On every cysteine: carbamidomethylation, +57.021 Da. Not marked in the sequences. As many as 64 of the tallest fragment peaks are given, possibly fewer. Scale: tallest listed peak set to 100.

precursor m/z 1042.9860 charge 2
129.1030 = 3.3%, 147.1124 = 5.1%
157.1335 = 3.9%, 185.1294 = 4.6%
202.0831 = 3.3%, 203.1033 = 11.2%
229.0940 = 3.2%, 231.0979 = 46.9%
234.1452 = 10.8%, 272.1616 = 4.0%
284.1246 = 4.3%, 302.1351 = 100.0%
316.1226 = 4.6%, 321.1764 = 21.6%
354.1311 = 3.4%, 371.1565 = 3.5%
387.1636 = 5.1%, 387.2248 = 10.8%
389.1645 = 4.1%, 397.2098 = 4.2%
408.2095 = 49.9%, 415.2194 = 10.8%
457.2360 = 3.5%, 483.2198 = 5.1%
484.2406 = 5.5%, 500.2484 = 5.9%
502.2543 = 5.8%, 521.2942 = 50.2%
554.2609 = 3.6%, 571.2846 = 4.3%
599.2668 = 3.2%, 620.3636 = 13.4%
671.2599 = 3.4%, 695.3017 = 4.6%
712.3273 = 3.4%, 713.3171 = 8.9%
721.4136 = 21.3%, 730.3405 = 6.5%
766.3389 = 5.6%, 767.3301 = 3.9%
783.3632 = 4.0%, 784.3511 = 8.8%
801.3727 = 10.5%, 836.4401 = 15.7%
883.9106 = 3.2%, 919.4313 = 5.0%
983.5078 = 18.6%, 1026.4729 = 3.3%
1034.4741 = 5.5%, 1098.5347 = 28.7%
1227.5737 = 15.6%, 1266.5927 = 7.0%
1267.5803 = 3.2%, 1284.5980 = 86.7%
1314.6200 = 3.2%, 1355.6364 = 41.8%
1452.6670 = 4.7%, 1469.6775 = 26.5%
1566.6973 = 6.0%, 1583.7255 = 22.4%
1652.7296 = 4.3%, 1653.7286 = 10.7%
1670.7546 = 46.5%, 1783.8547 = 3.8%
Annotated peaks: {"y1+ +K": 147.1124, "y2+ +S": 234.1452, "y3+ +S": 321.1764, "y4+ +S": 408.2095, "y5+ +L": 521.2942, "y6+ +V": 620.3636, "y7+ +T": 721.4136, "y8+ +D": 836.4401, "y9+ +F": 983.5078, "y10+ +D": 1098.5347, "y11+ +E": 1227.5737, "y12+ +G": 1284.5980, "y13+ +A": 1355.6364, "y14+ +N": 1469.6775, "y15+ +N": 1583.7255, "y16+ +S": 1670.7546, "b2+ +TE": 231.0979, "b3+ +A": 302.1351, "b4+ +L": 415.2194, "b5+ +S": 502.2543, "b7+ +NN": 730.3405, "b8+ +A": 801.3727, "y1-H2O+": 129.1030, "y12-H2O+": 1266.5927, "y12-NH3+": 1267.5803, "y15-NH3+": 1566.6973, "y16-H2O+": 1652.7296, "y16-NH3+": 1653.7286, "y17-NH3++": 883.9106, "y18-NH3++": 919.4313, "b3-H2O+": 284.1246, "b4-H2O+": 397.2098, "b5-H2O+": 484.2406, "b6-NH3+": 599.2668, "b7-H2O+": 712.3273, "b7-NH3+": 713.3171, "b8-H2O+": 783.3632, "b8-NH3+": 784.3511, "a2+": 203.1033, "a4+": 387.2248, "precursor-NH3++": 1034.4741, "int. AL-CO": 157.1335, "int. AL": 185.1294, "int. SN": 202.0831, "int. NN": 229.0940, "int. ALS": 272.1616, "int. SNNA": 387.1636}
Sequence: TEALSNNAGEDFDTVLSSSK 0.99
Formula: C86H137N23O37 | Calculated mass: 2083.9546 Da | Precursor error: +1.4 ppm | Share of listed intensity explained: 92% | Bonds covered: 18 of 19 | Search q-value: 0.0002 | Precursor neutral mass: 2083.957 Da | Stretches of unproven order: T1-E2

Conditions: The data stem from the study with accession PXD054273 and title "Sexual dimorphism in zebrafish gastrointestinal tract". The sample analysed here came from Danio rerio. Experimental condition: material: gastrointestinal tract. The proteins were cleaved with trypsin. Fragmentation by HCD; spectra measured on Q Exactive HF.